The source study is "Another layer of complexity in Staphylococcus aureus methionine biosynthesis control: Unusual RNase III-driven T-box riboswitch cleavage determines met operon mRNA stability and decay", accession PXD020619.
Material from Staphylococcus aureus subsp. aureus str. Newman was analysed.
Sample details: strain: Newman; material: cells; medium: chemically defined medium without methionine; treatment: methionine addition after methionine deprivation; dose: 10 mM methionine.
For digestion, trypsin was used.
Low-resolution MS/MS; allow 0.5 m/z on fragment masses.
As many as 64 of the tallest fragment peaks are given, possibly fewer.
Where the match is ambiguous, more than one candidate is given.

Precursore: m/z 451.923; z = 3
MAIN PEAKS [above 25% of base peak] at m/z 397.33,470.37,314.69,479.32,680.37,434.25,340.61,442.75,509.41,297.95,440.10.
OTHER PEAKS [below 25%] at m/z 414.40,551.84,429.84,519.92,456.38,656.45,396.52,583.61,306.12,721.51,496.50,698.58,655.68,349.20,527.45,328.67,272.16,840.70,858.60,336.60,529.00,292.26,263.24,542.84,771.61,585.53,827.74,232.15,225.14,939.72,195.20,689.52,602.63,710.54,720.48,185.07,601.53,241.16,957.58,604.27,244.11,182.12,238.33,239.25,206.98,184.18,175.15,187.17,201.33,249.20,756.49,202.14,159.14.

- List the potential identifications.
  R[+10.0083]VGWFDSVVLR[+10.0083] (99%)

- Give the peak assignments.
  y3 +VLR[+10.0083] 397.33 | y4 +V 496.50 | y5 +S 583.61 | y5^2+ 292.26 | y6 +D 698.58 | b4 509.41 | b5 +F 656.45 | b5^2+ 328.67 | b6 +D 771.61 | b7 +S 858.60 | b7^2+ 429.84 | b8 +V 957.58 | b8^2+ 479.32 | b9^2+ +V 529.00 | y7-18^2+ 414.40 | b8-18^2+ 470.37 | b9-18^2+ 519.92 | a2 238.33 | imm. W 159.14

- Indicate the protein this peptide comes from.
  Adenylosuccinate synthetase (purA, P65884), residues 305 to 315.

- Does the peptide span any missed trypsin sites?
  It has none.

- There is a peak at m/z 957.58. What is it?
  Ion b8 is the peak at m/z 957.58: the first 8 residues (RVGWFDSV), charge 1+.